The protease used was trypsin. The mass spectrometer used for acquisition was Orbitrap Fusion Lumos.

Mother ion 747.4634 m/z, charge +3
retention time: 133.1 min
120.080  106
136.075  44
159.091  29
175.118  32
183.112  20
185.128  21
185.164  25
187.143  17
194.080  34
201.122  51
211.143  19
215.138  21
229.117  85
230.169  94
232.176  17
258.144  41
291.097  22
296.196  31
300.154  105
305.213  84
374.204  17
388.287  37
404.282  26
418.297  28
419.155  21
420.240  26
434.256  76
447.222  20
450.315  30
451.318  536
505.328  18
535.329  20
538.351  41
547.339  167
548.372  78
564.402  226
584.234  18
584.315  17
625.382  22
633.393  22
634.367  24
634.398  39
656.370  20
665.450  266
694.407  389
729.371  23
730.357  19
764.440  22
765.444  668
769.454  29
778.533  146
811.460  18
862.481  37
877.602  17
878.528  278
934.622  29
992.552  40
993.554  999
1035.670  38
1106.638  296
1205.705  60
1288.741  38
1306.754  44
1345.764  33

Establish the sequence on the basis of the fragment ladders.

Precursor: m/z 747.4634; charge: 3+; neutral mass: 2239.368 Da.

From the C-terminus, the y series, with water plus one proton (19.018) as its origin:
y1 451.318: +432.300 = K(+304.21)
y2 564.402: +113.084 = L/I
y3 665.450: +101.048 = T
y4 778.533: +113.083 = L/I
y5 877.602: +99.069 = V
y6 934.622: +57.020 = G
y7 1035.670: +101.048 = T
Taking the last y ion from MH+ leaves 1204.71 = a stretch of undetermined residues

From the N-terminus, the b series, with one proton (1.007) as its origin:
b1 434.256: +433.249 = E with the terminal +304.21
b2 547.339: +113.083 = L/I
b3 694.407: +147.068 = F
b4 765.444: +71.037 = A
b5 878.528: +113.084 = L/I
b6 993.554: +115.026 = D
b7 1106.638: +113.084 = L/I
b8 1205.705: +99.067 = V
b9 1306.754: +101.049 = T

Calculated mass 2239.369 Da; matched peptide [+304.2071]-ELFALDLVTGVLTIK[+304.2071]. The steps do not tell L from I, so the letters chosen there are not shown by the ladders.

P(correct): 99%
Explained peaks: 120.080 = immonium F, 183.112 = int. VT-H2O, 185.128 = int. AL, 187.143 = int. LT-CO, 201.122 = int. VT, 215.138 = int. LT, 229.117 = int. LD, 258.144 = int. VTG, 300.154 = int. ALD, 305.213 = intact tag, 434.256 = b1, 447.222 = int. FALD, 451.318 = y1, 547.339 = b2, 564.402 = y2, 665.450 = y3, 694.407 = b3, 765.444 = b4, 778.533 = y4, 877.602 = y5, 878.528 = b5, 934.622 = y6, 993.554 = b6, 1035.670 = y7, 1106.638 = b7, 1205.705 = b8, 1288.741 = b9-H2O, 1306.754 = b9, 1345.764 = b10-H2O